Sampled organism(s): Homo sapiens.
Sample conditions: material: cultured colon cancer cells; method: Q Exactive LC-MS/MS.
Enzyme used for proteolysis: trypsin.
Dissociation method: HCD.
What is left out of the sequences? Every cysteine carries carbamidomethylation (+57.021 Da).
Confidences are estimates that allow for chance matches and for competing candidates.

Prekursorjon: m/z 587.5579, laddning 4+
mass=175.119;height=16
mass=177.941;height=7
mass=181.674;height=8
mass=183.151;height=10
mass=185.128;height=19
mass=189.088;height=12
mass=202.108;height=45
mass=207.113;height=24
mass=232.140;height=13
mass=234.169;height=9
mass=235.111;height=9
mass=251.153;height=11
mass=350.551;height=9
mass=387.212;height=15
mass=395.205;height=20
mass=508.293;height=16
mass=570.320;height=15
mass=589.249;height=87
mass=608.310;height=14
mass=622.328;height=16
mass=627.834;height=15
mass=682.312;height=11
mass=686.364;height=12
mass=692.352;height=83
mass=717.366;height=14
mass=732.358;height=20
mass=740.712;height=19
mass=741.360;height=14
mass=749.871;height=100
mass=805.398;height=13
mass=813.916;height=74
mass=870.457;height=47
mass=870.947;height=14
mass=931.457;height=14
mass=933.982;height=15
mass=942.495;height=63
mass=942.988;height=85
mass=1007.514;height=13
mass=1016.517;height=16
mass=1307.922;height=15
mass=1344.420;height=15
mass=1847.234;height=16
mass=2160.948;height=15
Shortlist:
- KTSFGSLKDEDRIFTNLYGR | 0.99
Mods: none; Elemental formula: C104H163N29O33; Theoretical neutral mass: 2346.1968 Da; Share of listed intensity explained: 55%; Bonds covered: 13 of 19; Organism: Homo sapiens; Residues the ladder does not order: K1-F4, G5-S6, R12-I13, F14-T15
Matched peaks: y_12++ 749.871 | y_11++ 692.352 | y_13++ 813.916 | y_16++ 942.495 | y_7 870.457 | internal SF-CO 207.113 | y_3 395.205 | y_5 622.328 | y_4 508.293 | y_1 175.119 | y_16-NH3++ 933.982 | y_10++ 627.834 | y_9++ 570.320 | y_12-NH3++ 741.360 | b_6 608.310 | y_13-NH3++ 805.398 | y_17-NH3++ 1007.514 | y_2 232.140 | internal TS 189.088 | internal SF 235.111